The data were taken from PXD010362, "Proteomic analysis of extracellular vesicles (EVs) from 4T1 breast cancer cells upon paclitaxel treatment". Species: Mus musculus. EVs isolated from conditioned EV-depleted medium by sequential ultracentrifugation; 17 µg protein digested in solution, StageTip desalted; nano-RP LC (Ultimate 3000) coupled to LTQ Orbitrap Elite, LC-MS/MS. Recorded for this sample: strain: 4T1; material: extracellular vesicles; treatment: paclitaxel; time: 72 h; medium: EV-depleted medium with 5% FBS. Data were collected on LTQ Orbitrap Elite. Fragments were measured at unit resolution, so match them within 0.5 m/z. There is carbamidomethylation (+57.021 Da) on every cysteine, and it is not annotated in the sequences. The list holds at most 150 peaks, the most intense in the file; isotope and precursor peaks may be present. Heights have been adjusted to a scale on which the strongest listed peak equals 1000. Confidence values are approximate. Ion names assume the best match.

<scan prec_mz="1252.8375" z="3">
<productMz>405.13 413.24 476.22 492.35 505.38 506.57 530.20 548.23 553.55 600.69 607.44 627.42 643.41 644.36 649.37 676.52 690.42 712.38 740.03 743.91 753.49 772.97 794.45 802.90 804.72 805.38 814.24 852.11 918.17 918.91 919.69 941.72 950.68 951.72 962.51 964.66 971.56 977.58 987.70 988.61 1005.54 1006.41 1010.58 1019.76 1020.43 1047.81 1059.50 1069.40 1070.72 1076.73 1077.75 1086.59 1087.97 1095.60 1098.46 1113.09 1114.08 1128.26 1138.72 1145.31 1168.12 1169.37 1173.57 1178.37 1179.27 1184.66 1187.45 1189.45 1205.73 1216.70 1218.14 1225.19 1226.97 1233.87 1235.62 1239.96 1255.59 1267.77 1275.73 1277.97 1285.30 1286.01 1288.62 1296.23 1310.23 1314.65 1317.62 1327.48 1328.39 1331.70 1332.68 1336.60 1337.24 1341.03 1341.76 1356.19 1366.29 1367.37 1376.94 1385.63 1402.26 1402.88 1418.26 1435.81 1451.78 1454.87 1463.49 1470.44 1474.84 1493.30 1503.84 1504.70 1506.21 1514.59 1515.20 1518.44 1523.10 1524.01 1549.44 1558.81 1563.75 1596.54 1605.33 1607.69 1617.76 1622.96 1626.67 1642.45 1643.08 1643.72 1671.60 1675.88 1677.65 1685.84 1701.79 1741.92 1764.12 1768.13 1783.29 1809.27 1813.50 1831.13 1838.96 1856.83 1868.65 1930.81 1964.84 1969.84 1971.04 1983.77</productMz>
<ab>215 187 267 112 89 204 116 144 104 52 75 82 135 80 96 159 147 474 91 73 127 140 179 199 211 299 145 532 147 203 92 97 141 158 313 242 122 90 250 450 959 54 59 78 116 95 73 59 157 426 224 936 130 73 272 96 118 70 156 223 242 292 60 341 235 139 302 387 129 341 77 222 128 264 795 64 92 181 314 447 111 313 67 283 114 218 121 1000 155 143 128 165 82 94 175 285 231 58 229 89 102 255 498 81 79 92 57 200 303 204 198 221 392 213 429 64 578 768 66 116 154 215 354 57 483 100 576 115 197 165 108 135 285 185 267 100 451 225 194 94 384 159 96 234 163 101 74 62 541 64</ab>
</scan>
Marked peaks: 1005.54: y9; 1076.73: y10; 1189.45: y11; 1503.84: y14; 1098.46: y20^2; 1178.37: y21^2; 1286.01: y24^2; 1474.84: y27^2; 1523.10: y28^2; 712.38: b5; 1086.59: b8; 1187.45: b9; 1677.65: b14; 1019.76: b17^2; 1341.03: b23^2; 1376.94: b24^2; 1059.50: y10-NH3; 1069.40: b8-NH3; 1314.65: b11-NH3; 1385.63: b12-NH3; 1010.58: b17-H2O^2; 1275.73: b22-H2O^2; 1331.70: b11 or y12-H2O; 1006.41: y9 13C; 1077.75: y10 13C; 1504.70: y14 13C
Rank 1: VCECYPNYTGSACDCSLDTGPCLASNGQICNGR
Estimated confidence: 0.99
Modifications: only the fixed ones; Chemical formula: C148H230N46O57S6; Intensity explained: 24%; Bonds covered: 12 of 32; Protein match: Integrin beta-1 (Itgb1, P09055); Measured neutral mass: 3755.491 Da; Residues whose order the peaks leave open: V1-Y5, N7-Y8, G10-A12, C15-L17, D18-T19, G20-C22, S25-R33